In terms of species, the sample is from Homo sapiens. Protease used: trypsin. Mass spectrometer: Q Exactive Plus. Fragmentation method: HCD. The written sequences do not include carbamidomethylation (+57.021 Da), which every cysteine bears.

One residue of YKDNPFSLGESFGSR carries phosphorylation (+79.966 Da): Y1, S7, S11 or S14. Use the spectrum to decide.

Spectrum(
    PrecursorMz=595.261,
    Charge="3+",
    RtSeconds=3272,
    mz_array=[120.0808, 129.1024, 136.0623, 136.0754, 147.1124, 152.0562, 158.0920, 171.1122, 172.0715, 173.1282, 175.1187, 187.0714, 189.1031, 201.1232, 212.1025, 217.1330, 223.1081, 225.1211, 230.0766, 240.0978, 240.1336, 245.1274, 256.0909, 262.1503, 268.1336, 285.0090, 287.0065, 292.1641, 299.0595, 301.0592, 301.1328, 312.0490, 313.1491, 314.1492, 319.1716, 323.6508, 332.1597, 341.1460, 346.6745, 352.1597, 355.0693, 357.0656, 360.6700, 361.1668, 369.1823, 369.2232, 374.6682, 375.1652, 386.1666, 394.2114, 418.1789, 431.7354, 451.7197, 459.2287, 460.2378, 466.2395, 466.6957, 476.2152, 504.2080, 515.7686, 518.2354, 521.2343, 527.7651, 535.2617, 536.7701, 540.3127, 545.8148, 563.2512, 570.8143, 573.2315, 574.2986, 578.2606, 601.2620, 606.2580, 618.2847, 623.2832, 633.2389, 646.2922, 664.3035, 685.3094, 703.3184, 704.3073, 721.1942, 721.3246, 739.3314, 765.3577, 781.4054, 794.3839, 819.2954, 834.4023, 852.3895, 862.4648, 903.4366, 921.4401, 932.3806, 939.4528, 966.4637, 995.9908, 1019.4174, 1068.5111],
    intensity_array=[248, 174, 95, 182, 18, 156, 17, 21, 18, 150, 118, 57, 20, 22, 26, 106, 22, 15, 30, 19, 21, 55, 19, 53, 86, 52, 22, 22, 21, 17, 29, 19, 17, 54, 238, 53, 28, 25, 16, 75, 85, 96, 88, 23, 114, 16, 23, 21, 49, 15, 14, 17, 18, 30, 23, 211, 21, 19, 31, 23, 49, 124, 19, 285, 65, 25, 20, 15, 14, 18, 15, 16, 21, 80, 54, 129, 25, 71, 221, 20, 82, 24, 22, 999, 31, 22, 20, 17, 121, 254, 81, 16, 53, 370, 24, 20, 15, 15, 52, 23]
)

Ion evidence (y2 at 262.1503, y3 at 319.1716 and y4 at 466.2395) fits S11, not S14. Looking at y5 at 633.2389, y7 at 819.2954 and b7 at 852.3895, the match is with S11, not with S7. Placement on S11 fits b4 at 521.2343, y7 at 819.2954 and b7 at 852.3895; placement on Y1 does not. The site of modification is S11; the peptide is YKDNPFSLGES[Phospho]FGSR.

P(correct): 0.99
Peak assignments: 120.0808 is immonium F, 136.0754 is immonium Y, 158.0920 is y1-NH3, 171.1122 is int. LG, 173.1282 is int. SL-CO, 175.1187 is y1, 187.0714 is int. GE, 201.1232 is int. SL, 212.1025 is int. NP, 230.0766 is int. DN, 245.1274 is y2-NH3, 262.1503 is y2, 268.1336 is y5-H3PO4^2, 292.1641 is b2, 301.1328 is b5-NH3^2, 314.1492 is int. PFS-H2O, 319.1716 is y3, 332.1597 is int. PFS, 361.1668 is y7-H3PO4^2, 374.6682 is b6-NH3^2, 418.1789 is b7-NH3^2, 466.2395 is y4, 466.6957 is y8^2, 504.2080 is b4-NH3, 521.2343 is b4, 535.2617 is y5-H3PO4, 601.2620 is b5-NH3, 618.2847 is b5, 633.2389 is y5, 664.3035 is y6-H3PO4, 721.3246 is y7-H3PO4, 765.3577 is b6, 819.2954 is y7, 834.4023 is y8-H3PO4, 852.3895 is b7, 921.4401 is y9-H3PO4, 932.3806 is y8, 1019.4174 is y9, 1068.5111 is y10-H3PO4